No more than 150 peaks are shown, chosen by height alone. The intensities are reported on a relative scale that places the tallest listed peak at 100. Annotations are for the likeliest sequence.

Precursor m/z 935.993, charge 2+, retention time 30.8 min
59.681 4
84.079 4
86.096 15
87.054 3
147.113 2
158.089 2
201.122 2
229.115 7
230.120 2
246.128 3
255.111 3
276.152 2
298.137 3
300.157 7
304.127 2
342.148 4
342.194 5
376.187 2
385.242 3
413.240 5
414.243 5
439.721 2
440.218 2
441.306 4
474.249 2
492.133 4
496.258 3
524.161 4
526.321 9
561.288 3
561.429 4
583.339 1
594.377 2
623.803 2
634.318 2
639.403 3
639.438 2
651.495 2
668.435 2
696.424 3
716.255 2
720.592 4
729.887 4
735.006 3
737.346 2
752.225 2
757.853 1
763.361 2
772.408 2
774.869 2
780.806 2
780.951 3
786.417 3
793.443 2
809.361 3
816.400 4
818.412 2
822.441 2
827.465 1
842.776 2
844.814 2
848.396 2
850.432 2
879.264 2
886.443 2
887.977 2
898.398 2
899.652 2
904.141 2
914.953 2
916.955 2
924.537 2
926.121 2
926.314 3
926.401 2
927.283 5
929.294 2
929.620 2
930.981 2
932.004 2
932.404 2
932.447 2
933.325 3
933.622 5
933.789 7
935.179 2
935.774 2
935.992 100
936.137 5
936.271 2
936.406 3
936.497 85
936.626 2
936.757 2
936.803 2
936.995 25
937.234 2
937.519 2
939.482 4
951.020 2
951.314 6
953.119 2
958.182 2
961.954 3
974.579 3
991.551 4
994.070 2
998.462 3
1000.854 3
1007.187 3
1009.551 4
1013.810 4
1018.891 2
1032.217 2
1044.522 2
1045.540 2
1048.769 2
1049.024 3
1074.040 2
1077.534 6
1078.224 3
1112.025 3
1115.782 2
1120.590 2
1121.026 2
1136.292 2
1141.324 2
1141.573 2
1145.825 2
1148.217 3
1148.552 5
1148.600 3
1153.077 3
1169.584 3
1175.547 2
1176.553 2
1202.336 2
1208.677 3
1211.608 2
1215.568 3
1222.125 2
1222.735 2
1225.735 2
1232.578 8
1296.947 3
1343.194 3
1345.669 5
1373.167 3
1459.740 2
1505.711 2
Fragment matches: 935.992 precursor++ | 86.096 immonium L/I | 526.321 b5+ | 1232.578 y11+ | 229.115 b2+ | 300.157 b3+ | 413.240 b4+ | 1345.669 y12+ | 816.400 y7+ | 729.887 y13++ | 385.242 a4+ | 298.137 internal PAE | 639.403 b6+ | 1215.568 y11-NH3+ | 786.417 y14++ | 696.424 b7+ | 147.113 y1+ | 1176.553 y10+ isotope | 1044.522 y9+ | 1175.547 y10+ | 230.120 b2+ isotope | 201.122 a2+ | 668.435 a7+ | 276.152 y2+ | 827.465 b8+
Suggested sequence: DLAILLGMLDPAEKDEK
Reliability: 0.99
Chemical formula: C82H139N19O28S
Explained intensity: 32%
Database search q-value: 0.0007
Observed mass: 1869.971 Da

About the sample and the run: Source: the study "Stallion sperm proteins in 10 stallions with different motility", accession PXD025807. The specimen is from Equus caballus. The sample: material: spermatozoa; method: reversed-phase UHPLC, positive ESI, Q-TOF, auto MS/MS, label-free. Enzyme used for proteolysis: trypsin. Fragmentation method: CID.